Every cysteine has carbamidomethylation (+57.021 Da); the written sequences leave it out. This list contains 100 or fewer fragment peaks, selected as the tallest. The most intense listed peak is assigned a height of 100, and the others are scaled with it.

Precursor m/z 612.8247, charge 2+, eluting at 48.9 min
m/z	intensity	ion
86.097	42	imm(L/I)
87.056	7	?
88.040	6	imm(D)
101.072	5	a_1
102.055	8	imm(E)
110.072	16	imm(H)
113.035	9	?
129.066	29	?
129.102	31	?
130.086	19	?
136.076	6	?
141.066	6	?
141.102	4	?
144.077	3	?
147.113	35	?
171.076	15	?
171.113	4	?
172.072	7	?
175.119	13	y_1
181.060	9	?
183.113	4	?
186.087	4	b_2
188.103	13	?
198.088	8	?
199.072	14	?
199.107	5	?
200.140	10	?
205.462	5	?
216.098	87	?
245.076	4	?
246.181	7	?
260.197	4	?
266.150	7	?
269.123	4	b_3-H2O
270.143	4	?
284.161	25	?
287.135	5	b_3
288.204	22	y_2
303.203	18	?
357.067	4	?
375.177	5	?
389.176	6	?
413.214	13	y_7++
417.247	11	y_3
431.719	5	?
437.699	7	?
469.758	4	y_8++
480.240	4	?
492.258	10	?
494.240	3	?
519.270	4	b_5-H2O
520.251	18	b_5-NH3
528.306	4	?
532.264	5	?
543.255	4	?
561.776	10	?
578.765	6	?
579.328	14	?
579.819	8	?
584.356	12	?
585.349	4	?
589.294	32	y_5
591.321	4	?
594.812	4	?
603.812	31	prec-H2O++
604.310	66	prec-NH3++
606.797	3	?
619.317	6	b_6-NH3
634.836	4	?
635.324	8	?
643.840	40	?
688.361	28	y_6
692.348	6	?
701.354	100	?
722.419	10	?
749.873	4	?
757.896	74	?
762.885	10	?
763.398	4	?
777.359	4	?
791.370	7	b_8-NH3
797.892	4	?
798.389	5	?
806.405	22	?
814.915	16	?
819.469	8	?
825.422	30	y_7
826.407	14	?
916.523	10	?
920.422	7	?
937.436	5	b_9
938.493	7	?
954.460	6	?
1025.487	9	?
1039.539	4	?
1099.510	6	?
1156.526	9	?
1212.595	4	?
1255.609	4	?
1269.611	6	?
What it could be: {"QGTLHVGDEIR": 0.99}
Modified residues: none; Molecular formula: C51H85N17O18; Calculated mass: 1223.6258 Da; Mass error: +7.3 ppm; Cleavages seen: 8 of 10; Protein's organism: Homo sapiens; Observed mass: 1223.635 Da; Order not fixed by the main ion series: Q1-G2, G7-D8

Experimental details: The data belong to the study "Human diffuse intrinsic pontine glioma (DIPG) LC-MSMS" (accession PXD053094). The analysed material came from Homo sapiens. Sample details: material: anti-Flag immunoprecipitate from whole-cell lysate; extract: Flag affinity pull-down, SDS-PAGE gel bands. Enzymatic digestion was performed using trypsin. Instrument: Q Exactive HF, HCD.